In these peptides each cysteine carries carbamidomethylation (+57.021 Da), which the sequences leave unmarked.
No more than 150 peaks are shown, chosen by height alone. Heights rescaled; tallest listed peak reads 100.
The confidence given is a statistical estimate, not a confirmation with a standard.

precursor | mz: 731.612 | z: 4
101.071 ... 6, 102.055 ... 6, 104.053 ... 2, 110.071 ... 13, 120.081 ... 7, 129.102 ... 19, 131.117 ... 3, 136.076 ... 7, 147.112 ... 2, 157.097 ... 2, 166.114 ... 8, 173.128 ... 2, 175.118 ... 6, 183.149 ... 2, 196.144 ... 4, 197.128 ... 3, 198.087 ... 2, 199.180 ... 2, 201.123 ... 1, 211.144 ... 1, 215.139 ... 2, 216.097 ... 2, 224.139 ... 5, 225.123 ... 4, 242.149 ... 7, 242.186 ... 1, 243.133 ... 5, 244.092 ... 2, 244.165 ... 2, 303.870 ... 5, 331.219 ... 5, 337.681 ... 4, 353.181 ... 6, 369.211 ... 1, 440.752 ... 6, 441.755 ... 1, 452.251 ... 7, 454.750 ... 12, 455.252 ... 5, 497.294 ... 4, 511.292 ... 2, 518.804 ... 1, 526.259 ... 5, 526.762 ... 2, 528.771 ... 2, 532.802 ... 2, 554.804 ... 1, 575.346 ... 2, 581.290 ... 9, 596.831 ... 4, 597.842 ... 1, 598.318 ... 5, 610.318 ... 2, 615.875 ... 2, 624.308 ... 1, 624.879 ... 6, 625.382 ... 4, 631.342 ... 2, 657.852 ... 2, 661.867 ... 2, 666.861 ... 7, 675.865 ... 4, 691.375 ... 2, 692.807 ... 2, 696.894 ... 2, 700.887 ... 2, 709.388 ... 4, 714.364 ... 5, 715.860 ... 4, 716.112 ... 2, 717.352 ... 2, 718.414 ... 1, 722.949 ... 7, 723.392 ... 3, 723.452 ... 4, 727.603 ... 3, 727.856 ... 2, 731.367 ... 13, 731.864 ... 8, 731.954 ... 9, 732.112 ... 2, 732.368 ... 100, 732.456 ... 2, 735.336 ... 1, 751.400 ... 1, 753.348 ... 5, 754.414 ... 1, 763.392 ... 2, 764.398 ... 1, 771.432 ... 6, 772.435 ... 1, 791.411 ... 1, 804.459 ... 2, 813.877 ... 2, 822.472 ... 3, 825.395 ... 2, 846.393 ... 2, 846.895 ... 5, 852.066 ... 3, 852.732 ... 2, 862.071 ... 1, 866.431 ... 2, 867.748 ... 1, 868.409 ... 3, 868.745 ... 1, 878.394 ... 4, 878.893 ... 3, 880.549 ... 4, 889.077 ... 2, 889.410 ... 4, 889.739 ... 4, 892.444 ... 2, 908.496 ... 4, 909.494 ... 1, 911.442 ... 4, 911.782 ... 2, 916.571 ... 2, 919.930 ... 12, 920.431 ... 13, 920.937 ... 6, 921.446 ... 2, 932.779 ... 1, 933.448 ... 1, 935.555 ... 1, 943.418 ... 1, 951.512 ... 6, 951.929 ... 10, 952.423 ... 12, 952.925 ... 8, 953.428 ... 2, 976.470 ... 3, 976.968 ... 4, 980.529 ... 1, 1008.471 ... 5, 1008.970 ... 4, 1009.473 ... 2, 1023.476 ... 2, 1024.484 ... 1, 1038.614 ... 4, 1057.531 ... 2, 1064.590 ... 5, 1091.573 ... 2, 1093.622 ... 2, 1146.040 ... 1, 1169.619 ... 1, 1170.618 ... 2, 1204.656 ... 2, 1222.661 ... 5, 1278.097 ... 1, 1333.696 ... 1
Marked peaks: y1+ +R 175.12, y2+ +R 331.22, y2++ 166.11, y5++ +EVD 337.68, y8++ +VYD 526.26, y11++ +AM(ox)D 692.81, y13++ +EL 813.88, y14++ +E 878.39, y15++ +F 951.93, y16++ +L 1008.47, y21+++ 852.07, b2+ +KL 242.19, b7+ 771.43, b8+ +H 908.50, b8++ 454.75, b9++ +L 511.29, y14-CH4SO++ 846.39, y15-CH4SO++ 919.93, y15-NH3++ 943.42, y16-CH4SO++ 976.47, b7-NH3+ 754.41, Q immonium 101.07, E immonium 102.06, M immonium 104.05, H immonium 110.07, F immonium 120.08, Y immonium 136.08, b8++ isotope 455.25, y8++ isotope 526.76, b7+ isotope 772.44, y14++ isotope 878.89, b8+ isotope 909.49, y15-CH4SO++ isotope 920.43, y15-CH4SO++ 2nd isotope 920.94, y15-CH4SO++ 3rd isotope 921.45, y15++ isotope 952.42, y15++ 2nd isotope 952.93, y15++ 3rd isotope 953.43, y16-CH4SO++ isotope 976.97, y16++ isotope 1008.97, y16++ 2nd isotope 1009.47
Peptide matches:
1. KLQSLSNHLFEELAM(ox)DVYDEVDRR	0.90
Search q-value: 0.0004; Protein: ARF GTPase-activating protein GIT2 (GIT2, Q14161); Organism: Homo sapiens; Neutral mass: 2922.419 Da; Order not shown by the fragments: K1-L2, S4-N7, E12-L13, A14-D16, V17-D19, E20-D22

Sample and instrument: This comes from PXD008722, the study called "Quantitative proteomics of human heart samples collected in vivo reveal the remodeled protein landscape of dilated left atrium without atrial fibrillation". The sample derives from Homo sapiens. Recorded for this sample: material: right atrium biopsy; clinical group: mitral valve regurgitation; fraction: 10. The enzyme used for digestion was trypsin. Mass spectrometer: Q Exactive. Fragmentation method: HCD.